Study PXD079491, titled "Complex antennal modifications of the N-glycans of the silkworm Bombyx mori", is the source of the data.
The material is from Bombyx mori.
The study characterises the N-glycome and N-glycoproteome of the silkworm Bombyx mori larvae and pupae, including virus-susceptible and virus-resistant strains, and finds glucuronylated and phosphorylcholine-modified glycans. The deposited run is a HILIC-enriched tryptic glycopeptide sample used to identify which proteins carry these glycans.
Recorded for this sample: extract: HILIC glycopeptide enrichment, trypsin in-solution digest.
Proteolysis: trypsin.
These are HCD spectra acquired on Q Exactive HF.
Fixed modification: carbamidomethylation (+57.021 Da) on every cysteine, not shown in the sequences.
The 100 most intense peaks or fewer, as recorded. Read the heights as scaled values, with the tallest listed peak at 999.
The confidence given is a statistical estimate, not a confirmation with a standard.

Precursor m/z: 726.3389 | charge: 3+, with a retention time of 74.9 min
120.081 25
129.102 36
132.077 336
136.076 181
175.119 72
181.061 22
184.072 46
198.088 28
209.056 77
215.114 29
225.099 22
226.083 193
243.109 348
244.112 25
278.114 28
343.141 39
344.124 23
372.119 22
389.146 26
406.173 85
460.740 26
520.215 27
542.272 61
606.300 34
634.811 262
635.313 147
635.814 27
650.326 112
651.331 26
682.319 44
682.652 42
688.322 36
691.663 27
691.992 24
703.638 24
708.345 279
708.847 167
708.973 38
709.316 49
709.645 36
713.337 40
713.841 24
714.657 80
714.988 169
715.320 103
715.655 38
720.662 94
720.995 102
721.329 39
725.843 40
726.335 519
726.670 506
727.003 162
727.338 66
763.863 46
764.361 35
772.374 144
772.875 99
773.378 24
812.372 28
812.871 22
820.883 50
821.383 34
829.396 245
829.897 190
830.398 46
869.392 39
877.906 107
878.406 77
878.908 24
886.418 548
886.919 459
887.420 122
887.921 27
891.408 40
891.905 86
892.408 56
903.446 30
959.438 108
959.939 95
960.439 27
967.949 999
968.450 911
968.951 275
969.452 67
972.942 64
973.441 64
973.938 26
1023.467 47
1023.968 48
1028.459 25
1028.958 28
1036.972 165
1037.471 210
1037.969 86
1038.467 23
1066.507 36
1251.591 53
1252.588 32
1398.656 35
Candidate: NQYNNQFGQYNRPYNTR
Conf.: 99%
Mods: none
Molecular formula: C94H133N31O30
Theoretical neutral mass: 2175.9835 Da
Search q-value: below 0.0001
Source protein: Putative cuticle protein (BmorCPR53, C0H6P5)
Position in protein: 184-200
Matched peaks: [(175.119, "y1"), (650.326, "y5"), (460.740, "y7²⁺"), (542.272, "y8²⁺"), (606.300, "y9²⁺"), (634.811, "y10²⁺"), (708.345, "y11²⁺"), (772.374, "y12²⁺"), (829.396, "y13²⁺"), (886.418, "y14²⁺"), (967.949, "y15²⁺"), (688.322, "y16³⁺"), (243.109, "b2"), (406.173, "b3"), (520.215, "b4"), (903.446, "y7-NH3"), (1066.507, "y8-NH3"), (1251.591, "y10-NH3"), (1398.656, "y11-NH3"), (763.863, "y12-NH3²⁺"), (820.883, "y13-NH3²⁺"), (877.906, "y14-NH3²⁺"), (959.438, "y15-NH3²⁺"), (1023.467, "y16-NH3²⁺"), (225.099, "b2-H2O"), (226.083, "b2-NH3"), (389.146, "b3-NH3"), (215.114, "a2"), (720.662, "p-NH3³⁺"), (726.335, "p³⁺"), (278.114, "int YN"), (120.081, "immonium F"), (136.076, "immonium Y"), (244.112, "b2+i"), (635.313, "y10²⁺+i"), (635.814, "y10²⁺+2i"), (651.331, "y5+i"), (708.847, "y11²⁺+i"), (720.995, "p-NH3³⁺+i"), (721.329, "p-NH3³⁺+2i"), (726.670, "p³⁺+i"), (727.003, "p³⁺+2i"), (727.338, "p³⁺+3i"), (764.361, "y12-NH3²⁺+i"), (772.875, "y12²⁺+i"), (773.378, "y12²⁺+2i"), (821.383, "y13-NH3²⁺+i"), (829.897, "y13²⁺+i"), (830.398, "y13²⁺+2i"), (878.406, "y14-NH3²⁺+i"), (878.908, "y14-NH3²⁺+2i"), (886.919, "y14²⁺+i"), (887.420, "y14²⁺+2i"), (887.921, "y14²⁺+3i"), (959.939, "y15-NH3²⁺+i"), (960.439, "y15-NH3²⁺+2i"), (968.450, "y15²⁺+i"), (968.951, "y15²⁺+2i"), (969.452, "y15²⁺+3i"), (1023.968, "y16-NH3²⁺+i"), (1252.588, "y10-NH3+i")]